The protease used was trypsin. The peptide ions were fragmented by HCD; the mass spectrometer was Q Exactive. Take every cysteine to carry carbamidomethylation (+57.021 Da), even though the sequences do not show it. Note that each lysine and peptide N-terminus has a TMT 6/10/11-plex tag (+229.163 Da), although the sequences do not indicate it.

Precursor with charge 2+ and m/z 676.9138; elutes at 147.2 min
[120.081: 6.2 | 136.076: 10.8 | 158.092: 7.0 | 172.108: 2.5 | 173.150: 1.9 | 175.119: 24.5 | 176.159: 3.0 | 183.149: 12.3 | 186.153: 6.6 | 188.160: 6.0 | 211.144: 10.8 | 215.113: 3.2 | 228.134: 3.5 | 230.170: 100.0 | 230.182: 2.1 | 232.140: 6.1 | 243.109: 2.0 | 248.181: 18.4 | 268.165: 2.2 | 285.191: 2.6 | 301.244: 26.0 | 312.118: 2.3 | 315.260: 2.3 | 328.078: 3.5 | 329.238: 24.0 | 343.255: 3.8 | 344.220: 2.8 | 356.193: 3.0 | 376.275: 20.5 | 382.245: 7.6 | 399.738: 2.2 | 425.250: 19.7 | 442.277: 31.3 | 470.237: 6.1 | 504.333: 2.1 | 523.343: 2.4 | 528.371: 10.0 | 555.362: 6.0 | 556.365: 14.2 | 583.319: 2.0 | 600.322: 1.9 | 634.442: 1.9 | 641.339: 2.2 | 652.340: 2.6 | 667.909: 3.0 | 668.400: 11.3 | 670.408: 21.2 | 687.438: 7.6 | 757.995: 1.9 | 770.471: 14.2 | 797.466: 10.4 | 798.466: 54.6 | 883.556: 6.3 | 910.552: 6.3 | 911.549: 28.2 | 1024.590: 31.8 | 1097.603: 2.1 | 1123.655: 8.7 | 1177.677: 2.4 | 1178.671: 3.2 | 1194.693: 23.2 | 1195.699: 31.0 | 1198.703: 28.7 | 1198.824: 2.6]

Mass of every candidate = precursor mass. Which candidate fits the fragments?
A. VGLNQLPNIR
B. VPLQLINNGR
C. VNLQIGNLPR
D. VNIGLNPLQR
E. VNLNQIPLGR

Answer: E (VNLNQIPLGR).

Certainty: 99%
Assignments:
y(1)-NH3	158.092
y(1)	175.119
int IP-CO	183.149
int IP	211.144
y(2)-NH3	215.113
int NL	228.134
intact tag	230.170
y(2)	232.140
int NQ	243.109
int PLG	268.165
a(1)	301.244
b(1)	329.238
int LNQ	356.193
y(4)-NH3	425.250
y(4)	442.277
int NLNQ	470.237
a(3)	528.371
y(5)	555.362
b(3)	556.365
precursor-H2O²⁺	667.909
precursor-NH3²⁺	668.400
b(4)	670.408
a(5)	770.471
y(7)	797.466
b(5)	798.466
a(6)	883.556
y(8)	910.552
b(6)	911.549
y(9)	1024.590